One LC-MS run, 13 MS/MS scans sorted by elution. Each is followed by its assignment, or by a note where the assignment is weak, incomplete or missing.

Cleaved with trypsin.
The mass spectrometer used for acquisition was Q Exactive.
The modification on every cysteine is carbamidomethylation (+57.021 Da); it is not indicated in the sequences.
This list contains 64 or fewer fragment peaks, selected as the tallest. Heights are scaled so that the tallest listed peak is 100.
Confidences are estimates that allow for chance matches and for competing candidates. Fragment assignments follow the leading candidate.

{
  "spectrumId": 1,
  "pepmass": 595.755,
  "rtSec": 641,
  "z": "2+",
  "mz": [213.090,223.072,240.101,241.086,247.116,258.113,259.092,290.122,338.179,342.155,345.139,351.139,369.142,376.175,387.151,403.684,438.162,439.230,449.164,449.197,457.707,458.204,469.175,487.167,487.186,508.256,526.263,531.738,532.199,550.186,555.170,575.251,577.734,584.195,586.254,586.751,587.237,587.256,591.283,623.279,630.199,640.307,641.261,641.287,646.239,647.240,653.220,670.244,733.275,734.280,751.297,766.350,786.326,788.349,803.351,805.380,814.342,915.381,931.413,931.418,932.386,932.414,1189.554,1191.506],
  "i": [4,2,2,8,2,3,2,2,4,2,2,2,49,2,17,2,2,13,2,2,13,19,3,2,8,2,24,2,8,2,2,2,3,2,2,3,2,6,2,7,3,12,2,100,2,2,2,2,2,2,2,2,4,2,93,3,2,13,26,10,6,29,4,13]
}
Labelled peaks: 338.179 is y2, 439.230 is y3, 526.263 is y4, 641.287 is y5, 932.414 is y7, 259.092 is b2, 387.151 is b3, 508.256 is y4-H2O, 623.279 is y5-H2O, 915.381 is y7-NH3, 457.707 is y7-H2O^2, 241.086 is b2-H2O, 369.142 is b3-H2O, 532.199 is b4-H2O, 647.240 is b5-H2O, 586.751 is p-H2O^2, 587.237 is p-NH3^2
Possible peptides:
1. EEQYN(deam)STYR, very strong

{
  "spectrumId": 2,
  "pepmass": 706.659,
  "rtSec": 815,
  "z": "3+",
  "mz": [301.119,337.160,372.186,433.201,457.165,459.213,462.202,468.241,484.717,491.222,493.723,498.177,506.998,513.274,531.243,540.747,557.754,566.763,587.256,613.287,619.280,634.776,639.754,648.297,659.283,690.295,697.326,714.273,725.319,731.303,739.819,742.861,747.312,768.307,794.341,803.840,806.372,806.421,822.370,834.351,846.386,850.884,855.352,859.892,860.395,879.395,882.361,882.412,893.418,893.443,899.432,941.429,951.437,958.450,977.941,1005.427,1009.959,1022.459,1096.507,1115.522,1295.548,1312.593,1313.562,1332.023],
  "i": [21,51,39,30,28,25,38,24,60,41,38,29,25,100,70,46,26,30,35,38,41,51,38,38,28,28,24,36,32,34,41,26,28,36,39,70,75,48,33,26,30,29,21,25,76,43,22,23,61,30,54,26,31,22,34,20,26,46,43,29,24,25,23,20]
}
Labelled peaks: 893.418 is y8, 1022.459 is y9, 859.892 is y16^2, 1009.959 is y19^2, 513.274 is b5, 899.432 is b9, 1096.507 is b11, 1312.593 is b13, 459.213 is y4-H2O, 690.295 is y6-NH3, 1005.427 is y9-NH3, 566.763 is y10-H2O^2, 794.341 is y15-H2O^2, 850.884 is y16-H2O^2, 882.412 is b9-NH3, 951.437 is b10-NH3, 1295.548 is b13-NH3, 301.119 is int DNA
Possible peptides:
1. VDNALQSGNS(-h2o)QESVTEQDSK, very weak

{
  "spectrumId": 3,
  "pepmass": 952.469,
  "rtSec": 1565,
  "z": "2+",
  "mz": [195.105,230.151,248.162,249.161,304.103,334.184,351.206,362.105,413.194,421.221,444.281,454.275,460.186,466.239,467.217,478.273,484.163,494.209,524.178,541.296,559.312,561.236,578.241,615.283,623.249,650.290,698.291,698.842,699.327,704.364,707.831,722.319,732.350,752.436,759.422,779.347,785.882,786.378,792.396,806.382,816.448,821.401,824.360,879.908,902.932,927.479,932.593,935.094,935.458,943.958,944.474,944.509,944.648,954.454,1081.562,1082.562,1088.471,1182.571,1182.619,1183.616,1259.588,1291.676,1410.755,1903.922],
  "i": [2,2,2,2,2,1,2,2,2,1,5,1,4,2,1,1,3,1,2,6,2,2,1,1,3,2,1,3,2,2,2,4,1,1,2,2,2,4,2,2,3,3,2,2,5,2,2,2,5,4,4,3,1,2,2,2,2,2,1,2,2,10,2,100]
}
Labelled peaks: 248.162 is y2, 444.281 is y4, 559.312 is y5, 759.422 is y7, 816.448 is y8, 944.509 is y9, 1081.562 is y10, 541.296 is y10^2, 1182.619 is y11, 785.882 is y14^2, 821.401 is y15^2, 902.932 is y16^2, 494.209 is b4, 623.249 is b5, 722.319 is b6, 1088.471 is b9, 779.347 is b14^2, 230.151 is y2-H2O, 927.479 is y9-NH3, 943.958 is p-NH3^2, 1903.922 is p, 460.186 is int ACEV, 466.239 is int VTHQ, 1082.562 is y10 M+1, 1183.616 is y11 M+1
Possible peptides:
1. VYACEVTHQGLSS(fo)PVTK, strong
2. VYACEVTHQGLS(fo)SPVTK, very weak
The fragments leave the site open.

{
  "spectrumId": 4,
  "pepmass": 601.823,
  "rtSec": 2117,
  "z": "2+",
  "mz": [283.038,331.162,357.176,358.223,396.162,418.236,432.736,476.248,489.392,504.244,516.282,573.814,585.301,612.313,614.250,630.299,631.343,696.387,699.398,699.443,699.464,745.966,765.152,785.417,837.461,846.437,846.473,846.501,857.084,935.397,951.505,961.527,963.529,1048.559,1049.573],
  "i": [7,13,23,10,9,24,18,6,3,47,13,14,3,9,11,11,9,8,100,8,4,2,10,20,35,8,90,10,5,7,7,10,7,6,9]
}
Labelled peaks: none
Possible peptides: not identified

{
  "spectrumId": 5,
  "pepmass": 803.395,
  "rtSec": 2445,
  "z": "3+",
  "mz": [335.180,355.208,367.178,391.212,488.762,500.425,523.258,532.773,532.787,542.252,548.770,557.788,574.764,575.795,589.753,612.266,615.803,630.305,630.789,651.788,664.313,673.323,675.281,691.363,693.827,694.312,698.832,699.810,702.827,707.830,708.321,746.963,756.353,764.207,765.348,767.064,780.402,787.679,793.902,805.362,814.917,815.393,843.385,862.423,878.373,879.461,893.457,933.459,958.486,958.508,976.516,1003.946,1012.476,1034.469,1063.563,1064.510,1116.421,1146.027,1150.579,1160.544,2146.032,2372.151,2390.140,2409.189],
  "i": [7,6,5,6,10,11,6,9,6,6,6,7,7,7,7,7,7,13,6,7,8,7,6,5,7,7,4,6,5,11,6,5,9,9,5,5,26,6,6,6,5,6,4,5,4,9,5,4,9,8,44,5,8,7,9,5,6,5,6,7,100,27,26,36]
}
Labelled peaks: 523.258 is y4, 780.402 is y6, 879.461 is y7, 976.516 is y8, 488.762 is y8^2, 1063.563 is y9, 1150.579 is y10, 575.795 is y10^2, 893.457 is y16^2, 2146.032 is y19, 673.323 is b12^2, 765.348 is b14^2, 958.508 is y8-H2O, 1064.510 is y19-H2O^2, 1146.027 is y20-H2O^2, 805.362 is b7-H2O, 664.313 is b12-H2O^2, 707.830 is b13-H2O^2, 708.321 is b13-NH3^2, 756.353 is b14-H2O^2
Possible peptides:
1. VYACEVTHQGLSSPVT(fo)KSFNR, very weak
2. VYACEVTHQGLSSPVTK(fo)SFNR, very weak
The fragments leave the site open.

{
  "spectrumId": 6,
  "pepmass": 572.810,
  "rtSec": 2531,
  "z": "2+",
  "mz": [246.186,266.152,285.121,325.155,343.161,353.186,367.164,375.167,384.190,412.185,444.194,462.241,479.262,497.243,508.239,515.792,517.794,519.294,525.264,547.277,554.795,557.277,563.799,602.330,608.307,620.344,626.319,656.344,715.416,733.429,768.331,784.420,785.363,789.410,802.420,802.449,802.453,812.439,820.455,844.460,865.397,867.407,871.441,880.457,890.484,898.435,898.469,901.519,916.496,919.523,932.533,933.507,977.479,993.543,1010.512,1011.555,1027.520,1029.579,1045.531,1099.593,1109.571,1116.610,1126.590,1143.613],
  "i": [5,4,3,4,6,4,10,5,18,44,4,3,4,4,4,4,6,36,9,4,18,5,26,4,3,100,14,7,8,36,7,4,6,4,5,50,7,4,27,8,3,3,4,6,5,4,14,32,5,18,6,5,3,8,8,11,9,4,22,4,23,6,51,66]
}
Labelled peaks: 246.186 is y2, 519.294 is y4, 620.344 is y5, 733.429 is y6, 820.455 is y7, 919.523 is y8, 325.155 is b3, 412.185 is b4, 525.264 is b5, 626.319 is b6, 602.330 is y5-H2O, 715.416 is y6-H2O, 802.449 is y7-H2O, 901.519 is y8-H2O, 1029.579 is y9-H2O, 515.792 is y9-NH3^2, 508.239 is b5-NH3, 608.307 is b6-H2O, 768.331 is b7-H2O, 384.190 is a4, 563.799 is p-H2O^2, 375.167 is int LTC
Possible peptides:
1. N(-nh3)QVSLTCLVK, moderate
2. NQ(-nh3)VSLTCLVK, very weak
The fragments leave the site open.

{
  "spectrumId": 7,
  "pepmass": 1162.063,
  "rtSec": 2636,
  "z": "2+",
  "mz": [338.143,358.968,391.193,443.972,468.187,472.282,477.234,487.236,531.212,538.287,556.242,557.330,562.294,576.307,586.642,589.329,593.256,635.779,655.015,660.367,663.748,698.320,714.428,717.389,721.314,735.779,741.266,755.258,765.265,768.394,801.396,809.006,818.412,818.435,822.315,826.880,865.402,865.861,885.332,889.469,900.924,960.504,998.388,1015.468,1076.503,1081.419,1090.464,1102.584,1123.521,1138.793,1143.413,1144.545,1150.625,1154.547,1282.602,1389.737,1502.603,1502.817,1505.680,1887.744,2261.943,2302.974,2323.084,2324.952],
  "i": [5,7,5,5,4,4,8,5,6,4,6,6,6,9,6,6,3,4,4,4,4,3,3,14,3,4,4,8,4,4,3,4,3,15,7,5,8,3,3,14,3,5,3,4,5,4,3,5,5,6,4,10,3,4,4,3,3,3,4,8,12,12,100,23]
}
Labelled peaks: 391.193 is y3, 589.329 is y5, 660.367 is y6, 717.389 is y7, 818.435 is y8, 889.469 is y9, 960.504 is y10, 1102.584 is y12, 477.234 is b4, 576.307 is b5, 1505.680 is b15, 865.402 is y18-H2O^2
Possible peptides:
1. TFVEVDEN(deam)GTQAAAATGAVVSER, weak
2. TFVEVDENGTQ(deam)AAAATGAVVSER, very weak
3. TFVEVDENGTQAAAATGAVVSER picked at isotope +1, very weak

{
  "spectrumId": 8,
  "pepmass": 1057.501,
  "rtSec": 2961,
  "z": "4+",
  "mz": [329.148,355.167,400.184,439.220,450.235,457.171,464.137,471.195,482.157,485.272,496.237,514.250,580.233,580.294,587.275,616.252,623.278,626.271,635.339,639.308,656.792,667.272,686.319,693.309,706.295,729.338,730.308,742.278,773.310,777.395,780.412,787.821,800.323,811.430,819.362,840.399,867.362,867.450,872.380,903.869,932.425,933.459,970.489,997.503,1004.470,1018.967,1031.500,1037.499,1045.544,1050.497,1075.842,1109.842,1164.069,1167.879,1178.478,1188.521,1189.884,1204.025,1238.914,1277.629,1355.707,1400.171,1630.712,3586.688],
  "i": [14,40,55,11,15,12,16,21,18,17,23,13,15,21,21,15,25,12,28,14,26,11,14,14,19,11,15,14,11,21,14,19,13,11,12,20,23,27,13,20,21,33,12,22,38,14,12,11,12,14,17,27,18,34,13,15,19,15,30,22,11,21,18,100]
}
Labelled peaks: 439.220 is y3, 1355.707 is y12, 997.503 is y18^2, 329.148 is b3, 400.184 is b4, 496.237 is b5-NH3
Possible peptides:
1. VDNALQSGNSQESVTEQDSKDSTYSLSSTLTLSKADYEK picked at isotope +1, very weak
2. VDNALQ(deam)SGNSQESVTEQDSKDSTYSLSSTLTLSKADYEK, very weak

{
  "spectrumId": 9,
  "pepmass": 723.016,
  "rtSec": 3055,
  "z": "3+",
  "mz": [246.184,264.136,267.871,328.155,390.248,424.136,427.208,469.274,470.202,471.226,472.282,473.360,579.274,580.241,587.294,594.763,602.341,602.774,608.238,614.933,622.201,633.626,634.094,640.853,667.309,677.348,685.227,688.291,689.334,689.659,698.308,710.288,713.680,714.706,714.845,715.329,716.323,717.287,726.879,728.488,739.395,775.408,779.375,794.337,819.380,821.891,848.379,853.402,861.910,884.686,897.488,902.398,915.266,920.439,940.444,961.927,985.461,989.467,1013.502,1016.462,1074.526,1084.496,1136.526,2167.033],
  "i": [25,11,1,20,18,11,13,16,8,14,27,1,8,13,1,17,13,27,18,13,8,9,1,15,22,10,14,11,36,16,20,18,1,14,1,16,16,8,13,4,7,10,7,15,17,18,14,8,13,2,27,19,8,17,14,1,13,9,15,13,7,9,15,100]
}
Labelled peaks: 246.184 is y2, 472.282 is y4, 587.294 is y5, 853.402 is y7, 427.208 is y7^2, 940.444 is y8, 920.439 is y16^2, 689.334 is y18^3, 328.155 is b3, 1013.502 is b9, 848.379 is b15^2, 1136.526 is y10-H2O, 861.910 is y15-H2O^2, 2167.033 is p
Possible peptides:
1. TPEVT(fo)CVVVDVSHEDPEVK, very weak

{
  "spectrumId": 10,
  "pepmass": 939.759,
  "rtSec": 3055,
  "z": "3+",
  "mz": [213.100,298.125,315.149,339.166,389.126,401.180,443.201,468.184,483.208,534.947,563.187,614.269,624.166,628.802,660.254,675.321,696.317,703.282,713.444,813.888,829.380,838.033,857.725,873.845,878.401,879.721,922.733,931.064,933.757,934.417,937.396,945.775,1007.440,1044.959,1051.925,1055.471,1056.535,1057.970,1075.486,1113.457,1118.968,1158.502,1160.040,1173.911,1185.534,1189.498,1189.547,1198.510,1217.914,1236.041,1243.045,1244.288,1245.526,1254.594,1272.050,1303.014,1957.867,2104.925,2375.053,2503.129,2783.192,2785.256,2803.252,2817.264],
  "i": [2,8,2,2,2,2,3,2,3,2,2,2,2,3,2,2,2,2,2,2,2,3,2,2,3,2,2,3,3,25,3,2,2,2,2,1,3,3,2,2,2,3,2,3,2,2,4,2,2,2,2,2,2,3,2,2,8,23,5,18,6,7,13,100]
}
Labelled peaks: 1056.535 is y8, 628.802 is y10^2, 1957.867 is y16, 2104.925 is y17, 2375.053 is y20, 2503.129 is y21, 315.149 is b2, 443.201 is b3, 614.269 is b5, 1272.050 is b21^2, 675.321 is y5-NH3, 1243.045 is y21-H2O^2, 483.208 is b4-NH3, 696.317 is b6-NH3, 933.757 is p-H2O^3, 2817.264 is p
Possible peptides:
1. WQQGNVFSCSVMHEALHNH(ox)YTQK, very weak
2. WQQGNVFSCSVMHEALH(ox)NHYTQK, very weak
3. WQQGNVFSCSVM(ox)HEALHNHYTQK, very weak
The fragments leave the site open.

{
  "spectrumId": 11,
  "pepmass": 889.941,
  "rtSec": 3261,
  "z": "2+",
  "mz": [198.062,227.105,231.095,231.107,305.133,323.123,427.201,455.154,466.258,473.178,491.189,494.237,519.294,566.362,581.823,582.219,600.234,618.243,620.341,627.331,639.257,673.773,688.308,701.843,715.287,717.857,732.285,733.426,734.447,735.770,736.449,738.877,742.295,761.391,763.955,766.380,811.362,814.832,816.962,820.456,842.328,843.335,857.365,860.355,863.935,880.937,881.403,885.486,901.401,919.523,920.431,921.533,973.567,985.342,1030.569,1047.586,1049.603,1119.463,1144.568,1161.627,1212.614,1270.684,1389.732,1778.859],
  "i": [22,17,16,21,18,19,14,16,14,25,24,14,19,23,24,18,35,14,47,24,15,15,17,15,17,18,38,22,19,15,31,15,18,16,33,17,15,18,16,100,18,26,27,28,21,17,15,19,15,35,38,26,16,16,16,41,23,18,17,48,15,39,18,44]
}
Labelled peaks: none
Possible peptides: unknown

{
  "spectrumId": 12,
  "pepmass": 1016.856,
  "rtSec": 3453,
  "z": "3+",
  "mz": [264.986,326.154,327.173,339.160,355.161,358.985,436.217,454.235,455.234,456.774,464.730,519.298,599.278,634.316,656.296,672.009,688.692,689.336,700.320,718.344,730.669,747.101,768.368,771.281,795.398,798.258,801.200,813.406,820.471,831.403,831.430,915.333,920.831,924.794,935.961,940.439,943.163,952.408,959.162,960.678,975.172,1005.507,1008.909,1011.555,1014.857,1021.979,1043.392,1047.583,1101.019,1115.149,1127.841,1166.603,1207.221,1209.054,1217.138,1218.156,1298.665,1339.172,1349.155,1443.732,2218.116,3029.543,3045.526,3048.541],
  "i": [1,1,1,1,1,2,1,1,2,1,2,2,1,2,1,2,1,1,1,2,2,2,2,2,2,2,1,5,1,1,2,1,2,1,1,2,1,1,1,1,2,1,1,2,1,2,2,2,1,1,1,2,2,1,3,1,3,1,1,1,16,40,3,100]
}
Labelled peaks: 519.298 is y4, 820.471 is y7, 1047.583 is y9, 2218.116 is y19, 355.161 is b3, 454.235 is b4, 718.344 is b6, 831.430 is b7, 1339.172 is y23-NH3^2, 436.217 is b4-H2O, 599.278 is b5-H2O, 700.320 is b6-H2O, 813.406 is b7-H2O, 3048.541 is p
Possible peptides:
1. EPQVYTLPPSREEMTKN(deam)QVSLTCLVK, moderate

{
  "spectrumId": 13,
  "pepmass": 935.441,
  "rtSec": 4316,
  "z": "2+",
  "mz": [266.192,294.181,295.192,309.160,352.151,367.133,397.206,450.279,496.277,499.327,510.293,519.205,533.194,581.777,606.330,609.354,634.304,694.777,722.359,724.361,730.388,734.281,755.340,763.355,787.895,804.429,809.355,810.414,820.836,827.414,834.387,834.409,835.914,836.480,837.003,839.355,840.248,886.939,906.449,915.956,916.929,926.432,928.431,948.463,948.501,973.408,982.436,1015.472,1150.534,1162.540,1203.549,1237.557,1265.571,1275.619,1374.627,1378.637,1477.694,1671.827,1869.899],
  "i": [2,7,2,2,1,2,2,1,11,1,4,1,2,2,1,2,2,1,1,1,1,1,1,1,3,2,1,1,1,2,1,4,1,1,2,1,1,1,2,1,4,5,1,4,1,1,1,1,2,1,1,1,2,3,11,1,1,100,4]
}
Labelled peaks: 634.304 is y6, 804.429 is y8, 1275.619 is y13, 1477.694 is y15
Possible peptides:
1. M(ox)LEMAQANSAGISDAVSR picked at isotope +3, weak
2. MLEM(ox)AQANSAGISDAVSR picked at isotope +3, very weak
The fragments leave the site open.